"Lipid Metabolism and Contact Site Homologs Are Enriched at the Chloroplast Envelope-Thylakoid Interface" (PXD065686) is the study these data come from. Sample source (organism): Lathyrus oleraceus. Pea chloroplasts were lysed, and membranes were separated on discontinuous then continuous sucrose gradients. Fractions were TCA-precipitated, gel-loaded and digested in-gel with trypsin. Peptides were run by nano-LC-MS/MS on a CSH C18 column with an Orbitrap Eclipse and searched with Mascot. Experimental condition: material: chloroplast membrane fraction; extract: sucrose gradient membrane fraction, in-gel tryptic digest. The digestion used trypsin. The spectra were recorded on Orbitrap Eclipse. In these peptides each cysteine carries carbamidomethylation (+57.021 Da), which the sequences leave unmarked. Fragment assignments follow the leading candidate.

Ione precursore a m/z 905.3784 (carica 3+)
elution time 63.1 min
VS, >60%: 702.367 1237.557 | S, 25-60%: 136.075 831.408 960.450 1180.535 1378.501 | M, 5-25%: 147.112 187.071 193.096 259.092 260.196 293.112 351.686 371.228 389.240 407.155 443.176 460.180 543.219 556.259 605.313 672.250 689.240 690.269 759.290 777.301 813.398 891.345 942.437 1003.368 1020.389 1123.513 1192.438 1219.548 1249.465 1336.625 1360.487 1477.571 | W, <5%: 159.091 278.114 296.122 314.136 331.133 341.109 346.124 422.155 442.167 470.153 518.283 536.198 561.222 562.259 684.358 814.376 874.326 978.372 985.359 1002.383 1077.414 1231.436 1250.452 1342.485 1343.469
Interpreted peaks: 147.112 = y1 +K, 260.196 = y2 +L, 389.240 = y3 +E, 518.283 = y4 +E, 605.313 = y5 +S, 702.367 = y6 +P, 351.686 = y6++, 831.408 = y7 +E, 960.450 = y8 +E, 1123.513 = y9 +Y, 562.259 = y9++, 1180.535 = y10 +G, 1237.557 = y11 +G, 1336.625 = y12 +V, 460.180 = b4, 690.269 = b6 +TE, 777.301 = b7 +S, 891.345 = b8 +N, 1020.389 = b9 +E, 1077.414 = b10 +G, 1192.438 = b11 +D, 1249.465 = b12 +G, 1378.501 = b13 +E, 1477.571 = b14 +V, 371.228 = y3-H2O, 684.358 = y6-H2O, 813.398 = y7-H2O, 814.376 = y7-NH3, 942.437 = y8-H2O, 1219.548 = y11-H2O, 442.167 = b4-H2O, 543.219 = b5-H2O, 759.290 = b7-H2O, 874.326 = b8-NH3, 1002.383 = b9-H2O, 1003.368 = b9-NH3, 1360.487 = b13-H2O, 187.071 = internal EG, 259.092 = internal EE, 278.114 = internal GGY, 293.112 = internal YE, 296.122 = internal EPS-H2O, 314.136 = internal EPS, 346.124 = internal SEE, 407.155 = internal GGYE, 422.155 = internal YEE, 443.176 = internal EEPS, 556.259 = internal PSEEL, 136.075 = imm Y, 159.091 = imm W
Possible sequences:
1. WGSETESNEGDGEVGGYEEPSEELK [near certain, 98%]
Modified residues: none
Theoretical neutral mass: 2713.1151 Da
Mass error: -0.6 ppm
Backbone bonds with an ion: 20 of 24
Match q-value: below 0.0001
From protein: RNA-binding protein cp31b (KIW84_041942, A0A9D4XD05)
Protein positions: 99-123
Protein's organism: Pisum sativum
Residues the ladder does not order: W1-E4, T5-E6